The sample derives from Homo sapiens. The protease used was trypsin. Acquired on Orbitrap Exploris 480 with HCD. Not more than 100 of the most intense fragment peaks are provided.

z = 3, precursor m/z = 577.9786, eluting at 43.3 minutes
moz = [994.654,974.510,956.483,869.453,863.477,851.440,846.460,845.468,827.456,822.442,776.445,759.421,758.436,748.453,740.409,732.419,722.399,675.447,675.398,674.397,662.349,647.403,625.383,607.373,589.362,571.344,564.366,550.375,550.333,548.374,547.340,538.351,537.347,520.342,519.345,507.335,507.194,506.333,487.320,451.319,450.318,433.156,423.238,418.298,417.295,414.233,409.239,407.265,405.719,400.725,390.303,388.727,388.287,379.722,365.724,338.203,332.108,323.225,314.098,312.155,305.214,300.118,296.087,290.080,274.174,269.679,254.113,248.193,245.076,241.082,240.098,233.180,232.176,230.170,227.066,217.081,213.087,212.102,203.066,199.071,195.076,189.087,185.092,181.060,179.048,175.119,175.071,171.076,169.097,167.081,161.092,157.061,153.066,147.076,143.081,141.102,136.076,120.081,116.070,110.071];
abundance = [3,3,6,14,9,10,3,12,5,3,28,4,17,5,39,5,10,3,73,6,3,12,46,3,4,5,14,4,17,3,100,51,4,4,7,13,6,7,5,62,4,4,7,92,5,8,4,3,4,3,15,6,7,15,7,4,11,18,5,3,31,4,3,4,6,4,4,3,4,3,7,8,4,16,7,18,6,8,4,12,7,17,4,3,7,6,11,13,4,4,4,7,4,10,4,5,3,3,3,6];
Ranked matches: {"(+304.21)-LEQTSEDSSK(+304.21)": "99%"}
Precursor error: -2.5 ppm | Share of listed intensity explained: 69% | Bonds covered: 9 of 9 | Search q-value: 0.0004 | Source protein: 5'-nucleotidase (NT5E, P21589) | Position in protein: 41-50 | Measured neutral mass: 1730.914 Da | Residues the ladder does not order: none
Fragment annotation:
  451.319 y1
  538.351 y2
  269.679 y2^2
  625.383 y3
  740.409 y4
  869.453 y5
  956.483 y6
  418.298 b1
  547.340 b2
  675.398 b3
  776.445 b4
  863.477 b5
  520.342 y2-18
  607.373 y3-18
  722.399 y4-18
  851.440 y5-18
  758.436 b4-18
  759.421 b4-17
  845.468 b5-18
  974.510 b6-18
  390.303 a1
  519.345 a2
  647.403 a3
  748.453 a4
  147.076 int. SS-28
  157.061 int. SS-18
  161.092 int. TS-28
  171.076 int. TS-18
  175.071 int. SS
  189.087 int. TS
  199.071 int. SE-18
  203.066 int. DS
  217.081 int. SE
  227.066 int. ED-18
  245.076 int. ED
  314.098 int. SED-18
  332.108 int. SED
  433.156 int. TSED
  305.214 tag ion